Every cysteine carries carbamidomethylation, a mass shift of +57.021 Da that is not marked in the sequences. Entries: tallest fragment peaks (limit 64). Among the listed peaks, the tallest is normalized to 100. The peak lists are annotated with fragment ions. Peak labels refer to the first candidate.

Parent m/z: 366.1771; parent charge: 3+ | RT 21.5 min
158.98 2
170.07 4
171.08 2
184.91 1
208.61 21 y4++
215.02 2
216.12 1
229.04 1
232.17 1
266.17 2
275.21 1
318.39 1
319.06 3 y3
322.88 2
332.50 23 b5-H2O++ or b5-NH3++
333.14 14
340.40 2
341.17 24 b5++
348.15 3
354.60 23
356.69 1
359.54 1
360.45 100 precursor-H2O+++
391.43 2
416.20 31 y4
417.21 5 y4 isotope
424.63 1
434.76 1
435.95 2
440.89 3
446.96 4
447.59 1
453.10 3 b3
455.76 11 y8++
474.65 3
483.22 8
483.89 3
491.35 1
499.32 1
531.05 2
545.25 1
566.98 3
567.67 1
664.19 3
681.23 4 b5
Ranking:
* WEHIDPSGR: 99%
PTMs: none; Molecular formula: C48H69N15O15; Calculated mass: 1095.5098 Da; Precursor error: -0.3 ppm; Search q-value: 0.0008; Measured neutral mass: 1095.509 Da

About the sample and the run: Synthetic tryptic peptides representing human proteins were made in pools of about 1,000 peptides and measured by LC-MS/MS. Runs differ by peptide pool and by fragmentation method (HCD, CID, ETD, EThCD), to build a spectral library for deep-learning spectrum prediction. Sample conditions: run type: standard; material: synthetic tryptic peptide pool. Instrument = Orbitrap Fusion ETD; fragmentation = CID. Fragments were measured at unit resolution, so match them within 0.5 m/z. Source: synthetic peptides.